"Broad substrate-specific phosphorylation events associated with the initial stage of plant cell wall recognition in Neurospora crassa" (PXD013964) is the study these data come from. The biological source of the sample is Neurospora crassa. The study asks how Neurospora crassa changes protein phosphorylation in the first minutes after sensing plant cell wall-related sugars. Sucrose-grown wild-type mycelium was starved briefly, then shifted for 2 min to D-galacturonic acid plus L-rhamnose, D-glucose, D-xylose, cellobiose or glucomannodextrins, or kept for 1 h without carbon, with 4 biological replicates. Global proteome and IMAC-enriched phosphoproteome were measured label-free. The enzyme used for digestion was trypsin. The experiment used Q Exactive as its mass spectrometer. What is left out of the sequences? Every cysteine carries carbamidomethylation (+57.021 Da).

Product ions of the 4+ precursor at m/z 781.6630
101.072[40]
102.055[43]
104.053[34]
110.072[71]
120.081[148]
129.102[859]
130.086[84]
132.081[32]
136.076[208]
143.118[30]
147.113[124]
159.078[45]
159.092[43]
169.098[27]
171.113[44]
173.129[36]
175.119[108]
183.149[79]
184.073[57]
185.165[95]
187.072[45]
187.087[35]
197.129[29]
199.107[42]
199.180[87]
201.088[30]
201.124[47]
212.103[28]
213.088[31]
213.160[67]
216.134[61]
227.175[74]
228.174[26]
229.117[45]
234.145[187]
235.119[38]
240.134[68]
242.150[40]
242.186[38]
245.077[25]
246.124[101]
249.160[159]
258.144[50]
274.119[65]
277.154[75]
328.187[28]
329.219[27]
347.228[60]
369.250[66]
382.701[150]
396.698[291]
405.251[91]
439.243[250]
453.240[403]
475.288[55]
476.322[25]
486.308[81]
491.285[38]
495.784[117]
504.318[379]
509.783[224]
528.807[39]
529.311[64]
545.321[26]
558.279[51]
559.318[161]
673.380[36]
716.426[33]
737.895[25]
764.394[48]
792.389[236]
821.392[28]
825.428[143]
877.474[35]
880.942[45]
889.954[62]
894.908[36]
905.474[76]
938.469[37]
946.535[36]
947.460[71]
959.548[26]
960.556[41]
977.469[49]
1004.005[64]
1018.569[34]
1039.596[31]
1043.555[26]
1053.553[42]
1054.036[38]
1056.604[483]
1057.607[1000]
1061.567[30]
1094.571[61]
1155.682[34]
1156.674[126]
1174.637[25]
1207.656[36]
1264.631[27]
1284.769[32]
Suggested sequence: SWQRPHLIVLDEPTNYLDRDSLGALSK 99%
Modified residues: none
Elemental formula: C139H219N39O43
Error: +2.6 ppm
Share of listed intensity explained: 47%
Bonds covered: 16 of 26
Organism: Neurospora crassa
Measured neutral mass: 3122.623 Da
Residues the ladder does not order: S1-W2, Q3-R4, P5-H6, P13-Y16, R19-L22, G23-A24
Fragment ions:
m/z 101.072: imm. Q
m/z 102.055: imm. E
m/z 110.072: imm. H
m/z 129.102: y1-H2O
m/z 130.086: y1-NH3
m/z 136.076: imm. Y
m/z 147.113: y1
m/z 159.092: imm. W
m/z 201.124: y4-NH3++
m/z 216.134: y2-H2O
m/z 234.145: y2
m/z 240.134: int SLG-H2O
m/z 242.150: int LGA
m/z 246.124: a2
m/z 258.144: int SLG
m/z 274.119: b2
m/z 328.187: int VLD
m/z 329.219: y3-H2O
m/z 347.228: y3
m/z 396.698: b6++
m/z 453.240: b7++
m/z 475.288: y5
m/z 509.783: b8++
m/z 558.279: b4
m/z 559.318: b9++
m/z 673.380: b11++
m/z 737.895: b12++
m/z 764.394: a6
m/z 792.389: b6
m/z 825.428: y15++
m/z 877.474: a7
m/z 880.942: y16-H2O++
m/z 889.954: y16++
m/z 905.474: b7
m/z 938.469: y17-H2O++
m/z 946.535: y9
m/z 947.460: y17++
m/z 1004.005: y18++
m/z 1018.569: b8
m/z 1043.555: y10-H2O
m/z 1053.553: y19++
m/z 1061.567: y10
m/z 1174.637: y11